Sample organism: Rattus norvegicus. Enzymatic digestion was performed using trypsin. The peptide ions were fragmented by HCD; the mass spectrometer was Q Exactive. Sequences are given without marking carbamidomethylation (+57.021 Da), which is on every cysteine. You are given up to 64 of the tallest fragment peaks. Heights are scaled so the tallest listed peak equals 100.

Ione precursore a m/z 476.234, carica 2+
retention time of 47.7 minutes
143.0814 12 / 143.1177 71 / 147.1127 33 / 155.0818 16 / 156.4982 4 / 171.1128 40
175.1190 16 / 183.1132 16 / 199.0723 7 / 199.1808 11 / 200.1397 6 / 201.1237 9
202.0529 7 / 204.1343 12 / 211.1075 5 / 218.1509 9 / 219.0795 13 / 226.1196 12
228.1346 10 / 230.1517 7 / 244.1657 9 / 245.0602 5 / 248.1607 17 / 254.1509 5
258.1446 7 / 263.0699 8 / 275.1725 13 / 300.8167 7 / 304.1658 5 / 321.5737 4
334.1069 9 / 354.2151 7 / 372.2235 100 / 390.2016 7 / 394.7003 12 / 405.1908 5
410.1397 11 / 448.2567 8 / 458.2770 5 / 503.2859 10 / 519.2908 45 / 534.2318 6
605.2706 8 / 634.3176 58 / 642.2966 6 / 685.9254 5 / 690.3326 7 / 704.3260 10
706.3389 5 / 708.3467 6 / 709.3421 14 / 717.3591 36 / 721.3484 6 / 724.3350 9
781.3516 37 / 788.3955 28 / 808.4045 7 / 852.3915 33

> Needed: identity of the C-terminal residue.
Residue: lysine (K).

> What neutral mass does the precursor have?
Result 950.453 Da; calc: (m/z − 1.00728) × 2.

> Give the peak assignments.
372.2235 [y4]; 143.1177 [a2]; 634.3176 [y6]; 519.2908 [y5]; 171.1128 [b2]; 781.3516 [y7]; 717.3591 [y7-CH4SO]; 852.3915 [y8]; 147.1127 [y1]; 788.3955 [y8-CH4SO]; 155.0818 [int. PG]; 275.1725 [y3]; 219.0795 [int. AM(+15.99)]; 226.1196 [int. PGA]; 410.1397 [int. M(+15.99)DF]; 201.1237 [y2-NH3]; 334.1069 [int. AM(+15.99)D]; 218.1509 [y2]; 263.0699 [int. M(+15.99)D]; 354.2151 [y4-H2O]; 258.1446 [y3-NH3]; 200.1397 [y2-H2O]; 254.1509 [b3-CH4SO]

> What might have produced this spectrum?
VAM(+15.99)DFPGAK
P(correct): 0.99

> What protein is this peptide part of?
Aminomethyltransferase (Amt, Q5XI85), residues 298 to 306.

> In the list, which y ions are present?
y1, y2, y3, y4, y5, y6, y7 and y8.

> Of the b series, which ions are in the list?
b2.